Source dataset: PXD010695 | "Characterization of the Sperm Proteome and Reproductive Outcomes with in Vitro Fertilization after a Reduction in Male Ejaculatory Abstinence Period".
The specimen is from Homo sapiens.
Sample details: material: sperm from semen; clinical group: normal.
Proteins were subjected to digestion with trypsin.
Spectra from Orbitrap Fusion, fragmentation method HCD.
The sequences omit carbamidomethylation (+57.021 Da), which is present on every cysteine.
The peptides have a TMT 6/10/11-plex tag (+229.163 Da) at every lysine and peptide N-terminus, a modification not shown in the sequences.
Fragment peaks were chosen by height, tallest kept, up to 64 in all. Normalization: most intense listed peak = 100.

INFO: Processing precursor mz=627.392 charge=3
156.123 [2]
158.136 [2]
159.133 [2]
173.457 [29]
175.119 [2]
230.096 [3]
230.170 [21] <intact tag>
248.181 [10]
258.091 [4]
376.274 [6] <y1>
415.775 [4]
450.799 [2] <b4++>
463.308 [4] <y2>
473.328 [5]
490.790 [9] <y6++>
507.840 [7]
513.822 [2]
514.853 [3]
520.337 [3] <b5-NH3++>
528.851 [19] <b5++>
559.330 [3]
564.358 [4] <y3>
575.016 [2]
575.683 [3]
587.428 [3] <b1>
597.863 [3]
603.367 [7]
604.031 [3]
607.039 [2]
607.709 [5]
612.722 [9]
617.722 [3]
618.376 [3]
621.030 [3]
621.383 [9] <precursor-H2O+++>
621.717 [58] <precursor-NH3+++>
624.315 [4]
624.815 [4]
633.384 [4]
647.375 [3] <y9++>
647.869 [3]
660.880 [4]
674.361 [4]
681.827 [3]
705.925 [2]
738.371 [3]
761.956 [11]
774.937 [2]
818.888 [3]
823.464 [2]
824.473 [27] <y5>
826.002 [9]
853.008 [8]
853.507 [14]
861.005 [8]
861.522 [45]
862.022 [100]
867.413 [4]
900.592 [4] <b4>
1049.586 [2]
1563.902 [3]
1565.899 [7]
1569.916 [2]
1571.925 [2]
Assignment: KALERPYTSK
Certainty: firm, 99%
Modifications: only the fixed ones | Monoisotopic mass: 1879.1500 Da | Cleavages seen: 6 of 9 | Protein match: N-acetylneuraminate-9-phosphate synthase (NANS, Q9NR45) | Residues: 65-74 | Taxon: Homo sapiens | Observed mass: 1879.154 Da | Order not fixed by the main ion series: A2-E4, P6-Y7